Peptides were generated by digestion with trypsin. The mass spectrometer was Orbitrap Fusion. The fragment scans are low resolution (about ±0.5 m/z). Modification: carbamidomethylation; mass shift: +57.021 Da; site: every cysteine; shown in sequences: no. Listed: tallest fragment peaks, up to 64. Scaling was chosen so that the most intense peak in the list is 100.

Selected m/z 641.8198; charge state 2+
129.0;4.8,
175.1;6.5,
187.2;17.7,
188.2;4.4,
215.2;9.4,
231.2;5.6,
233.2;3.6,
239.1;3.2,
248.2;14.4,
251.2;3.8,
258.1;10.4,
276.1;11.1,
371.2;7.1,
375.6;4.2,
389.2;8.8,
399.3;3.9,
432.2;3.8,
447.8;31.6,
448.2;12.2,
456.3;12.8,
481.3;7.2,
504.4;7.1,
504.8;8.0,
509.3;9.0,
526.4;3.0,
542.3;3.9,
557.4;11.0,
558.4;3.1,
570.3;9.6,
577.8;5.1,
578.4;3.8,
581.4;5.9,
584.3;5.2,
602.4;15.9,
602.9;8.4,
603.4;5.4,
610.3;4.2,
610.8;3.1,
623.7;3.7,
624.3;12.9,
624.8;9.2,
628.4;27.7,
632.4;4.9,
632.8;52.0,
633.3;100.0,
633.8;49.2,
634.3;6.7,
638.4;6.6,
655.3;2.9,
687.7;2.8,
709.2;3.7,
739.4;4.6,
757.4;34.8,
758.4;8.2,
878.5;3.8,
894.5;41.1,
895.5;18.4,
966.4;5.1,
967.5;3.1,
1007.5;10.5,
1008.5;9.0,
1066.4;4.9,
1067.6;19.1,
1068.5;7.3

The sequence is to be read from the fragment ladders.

The precursor, m/z 641.8198 with charge state 2+, has neutral mass 1281.625 Da.

Beginning at water plus a proton (19.018), read the y ions from the C-terminus:
y1 175.1: +156.1 = R
y3 399.3: +224.2 = a gap, perhaps H + S
y4 456.3: +57.0 = G
y5 557.4: +101.1 = T
y6 628.4: +71.0 = A
y7 757.4: +129.0 = E
y8 894.5: +137.1 = H
y9 1007.5: +113.0 = L/I
MH+ - last y ion: 275.1 = a gap, perhaps C(+57.02) + D, or F + K/Q, or K/Q + M(+15.99)

b ladder as read from the N-terminus, with a proton (1.007) as the base:
b2 276.1: +275.1 = a gap, perhaps C(+57.02) + D, or F + K/Q, or K/Q + M(+15.99)
b3 389.2: +113.1 = L/I
b4 526.4: +137.2 = H
b5 655.3: +128.9 = E

Reading, N- to C-terminus: [275.1 Da]LHEATG[224.2 Da]R (unresolved stretches are given as masses). I and L are not distinguished.

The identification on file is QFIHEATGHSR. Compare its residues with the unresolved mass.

275.1: QF, 275.127 by calculation
224.2: HS, 224.091 by calculation
Its calculated mass is 1281.621 Da, and the precursor gives 1281.625.

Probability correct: 0.99
Ions assigned:
y1: 175.1
y3: 399.3
y4: 456.3
y5: 557.4
y6: 628.4
y7: 757.4
y8: 894.5
y8++: 447.8
y9: 1007.5
y9++: 504.4
y10++: 577.8
b2: 276.1
b3: 389.2
b4: 526.4
b5: 655.3
y6-H2O: 610.3
y7-H2O: 739.4
b2-H2O: 258.1
b3-H2O: 371.2
b4-NH3: 509.3
b5-NH3: 638.4
a2: 248.2
precursor-H2O++: 632.8
y5 isotope: 558.4
y7 isotope: 758.4
y8 isotope: 895.5